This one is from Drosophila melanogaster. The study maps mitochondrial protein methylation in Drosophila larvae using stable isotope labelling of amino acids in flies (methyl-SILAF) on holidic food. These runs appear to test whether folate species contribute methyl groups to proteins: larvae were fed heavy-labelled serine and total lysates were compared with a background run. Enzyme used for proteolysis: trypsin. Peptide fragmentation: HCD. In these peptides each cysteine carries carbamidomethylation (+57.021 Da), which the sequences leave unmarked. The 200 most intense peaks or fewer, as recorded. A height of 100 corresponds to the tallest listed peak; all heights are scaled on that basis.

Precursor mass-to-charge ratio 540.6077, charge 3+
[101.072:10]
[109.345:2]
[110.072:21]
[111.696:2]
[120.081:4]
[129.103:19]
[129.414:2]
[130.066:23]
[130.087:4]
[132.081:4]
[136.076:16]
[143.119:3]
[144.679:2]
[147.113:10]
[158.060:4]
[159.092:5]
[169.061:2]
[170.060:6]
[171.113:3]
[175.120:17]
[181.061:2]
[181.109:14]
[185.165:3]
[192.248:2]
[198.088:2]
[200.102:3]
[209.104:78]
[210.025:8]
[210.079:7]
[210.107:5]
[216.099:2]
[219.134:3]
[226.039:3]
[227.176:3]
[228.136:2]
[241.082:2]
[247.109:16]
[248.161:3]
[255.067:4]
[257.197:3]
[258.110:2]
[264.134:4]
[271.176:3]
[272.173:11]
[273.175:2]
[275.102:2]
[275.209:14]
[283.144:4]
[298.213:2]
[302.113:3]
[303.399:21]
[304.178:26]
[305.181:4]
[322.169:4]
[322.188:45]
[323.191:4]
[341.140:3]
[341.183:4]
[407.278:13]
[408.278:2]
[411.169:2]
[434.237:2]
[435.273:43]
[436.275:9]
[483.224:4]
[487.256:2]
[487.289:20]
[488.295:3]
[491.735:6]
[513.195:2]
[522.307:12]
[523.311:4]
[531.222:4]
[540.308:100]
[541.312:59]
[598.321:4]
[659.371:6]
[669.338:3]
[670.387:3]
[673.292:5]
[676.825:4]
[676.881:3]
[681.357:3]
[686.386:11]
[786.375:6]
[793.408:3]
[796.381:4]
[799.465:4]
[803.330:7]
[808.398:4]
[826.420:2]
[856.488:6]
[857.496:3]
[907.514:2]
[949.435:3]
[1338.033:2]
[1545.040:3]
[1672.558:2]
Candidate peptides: {"QYQESQGLAQPDKK": "90%"}
PTMs: none
Explained intensity: 16%
Bonds covered: 6 of 13
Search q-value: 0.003
Protein: Elongation factor G, mitochondrial (mEFG1, Q9VM33)
Precursor neutral mass: 1618.801 Da
Fragment ions:
101.072,a(1)
129.103,y(1)-H2O
130.087,y(1)-NH3
136.076,Imm-Y
147.113,y(1)
257.197,y(2)-H2O
264.134,a(2)
275.102,b(2)-NH3
275.209,y(2)
487.289,y(4)
488.295,y(4) M+1
531.222,b(4)-H2O
598.321,y(5)-NH3
686.386,y(6)
799.465,y(7)
803.330,b(7)-H2O
856.488,y(8)
857.496,y(8) M+1